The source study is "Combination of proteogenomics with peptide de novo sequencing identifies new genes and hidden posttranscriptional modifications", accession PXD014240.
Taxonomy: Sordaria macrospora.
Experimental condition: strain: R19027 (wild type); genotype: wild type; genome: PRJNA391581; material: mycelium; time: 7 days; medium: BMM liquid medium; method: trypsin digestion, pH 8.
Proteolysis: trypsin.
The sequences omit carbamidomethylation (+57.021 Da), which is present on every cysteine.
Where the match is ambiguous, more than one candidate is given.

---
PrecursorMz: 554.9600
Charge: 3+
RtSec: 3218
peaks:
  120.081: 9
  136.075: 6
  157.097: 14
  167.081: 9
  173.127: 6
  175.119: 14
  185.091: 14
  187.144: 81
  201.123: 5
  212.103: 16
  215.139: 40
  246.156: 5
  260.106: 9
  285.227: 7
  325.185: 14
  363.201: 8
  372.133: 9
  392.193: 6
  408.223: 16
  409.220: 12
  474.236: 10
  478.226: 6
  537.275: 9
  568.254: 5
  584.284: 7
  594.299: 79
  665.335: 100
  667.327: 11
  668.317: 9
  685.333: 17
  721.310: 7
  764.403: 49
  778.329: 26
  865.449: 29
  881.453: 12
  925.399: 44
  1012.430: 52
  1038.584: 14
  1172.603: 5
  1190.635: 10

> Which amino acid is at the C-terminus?
Arginine [R].

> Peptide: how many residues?
15 residues in total.

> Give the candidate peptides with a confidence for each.
TIVCPNLTVAGQYAR [99%]

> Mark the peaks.
y1 at 175.12; y2 at 246.16; y3 at 409.22; y4 at 537.28; y5 at 594.30; y6 at 665.34; y7 at 764.40; y8 at 865.45; b2 at 215.14; b4 at 474.24; b6 at 685.33; y3-NH3 at 392.19; y11-NH3 at 1172.60; b6-H2O at 667.33; b8-H2O at 881.45; a2 at 187.14; int(TV-CO) at 173.13; int(TV) at 201.12; int(PN) at 212.10; int(VC) at 260.11; int(PNL) at 325.19; int(CPN) at 372.13; immonium Y at 136.08

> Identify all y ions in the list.
y1, y2, y3, y4, y5, y6, y7 and y8.

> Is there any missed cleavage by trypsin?
No missed cleavages.

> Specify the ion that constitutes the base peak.
The m/z 665.335 peak is y6, meaning the last 6 residues (AGQYAR), charge 1+.